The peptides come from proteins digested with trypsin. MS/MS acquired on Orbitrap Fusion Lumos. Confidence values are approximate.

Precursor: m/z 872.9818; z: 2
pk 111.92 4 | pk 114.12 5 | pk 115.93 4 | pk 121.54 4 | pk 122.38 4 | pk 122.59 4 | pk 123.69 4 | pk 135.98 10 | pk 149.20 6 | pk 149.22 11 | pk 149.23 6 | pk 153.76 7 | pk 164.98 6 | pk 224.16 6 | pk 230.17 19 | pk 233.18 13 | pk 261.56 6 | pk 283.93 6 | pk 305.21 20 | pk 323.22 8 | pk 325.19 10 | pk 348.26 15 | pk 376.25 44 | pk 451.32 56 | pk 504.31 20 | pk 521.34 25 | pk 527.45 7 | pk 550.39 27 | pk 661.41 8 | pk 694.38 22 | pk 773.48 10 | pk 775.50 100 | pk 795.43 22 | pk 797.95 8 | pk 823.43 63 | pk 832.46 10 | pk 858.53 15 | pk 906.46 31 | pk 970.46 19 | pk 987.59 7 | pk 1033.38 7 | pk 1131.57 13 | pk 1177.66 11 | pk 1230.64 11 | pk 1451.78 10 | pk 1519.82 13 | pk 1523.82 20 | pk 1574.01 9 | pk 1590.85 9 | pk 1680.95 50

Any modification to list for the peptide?
Yes, the peptide bears a TMTpro tag on the N-terminus, oxidation to kynurenine on W3, oxidation on M5 and a TMTpro tag on K9.

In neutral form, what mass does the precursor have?
Neutral mass = 2 × (m/z − 1.00728) = 1743.949 Da.

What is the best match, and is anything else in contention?
[TMTpro]-AQW[Trp->Kynurenin]EM[Oxidation]PQVK[TMTpro] [90%]

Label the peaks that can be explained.
305.21 tag ion; 325.19 int PQV; 348.26 a1; 376.25 b1; 451.32 y1; 504.31 b2; 550.39 y2; 661.41 y3-NH3; 694.38 b3; 775.50 y4; 795.43 a4; 823.43 b4; 858.53 y5-CH4SO; 906.46 b5-CH4SO; 970.46 b5; 1131.57 b7-CH4SO; 1177.66 y7-CH4SO; 1230.64 b8-CH4SO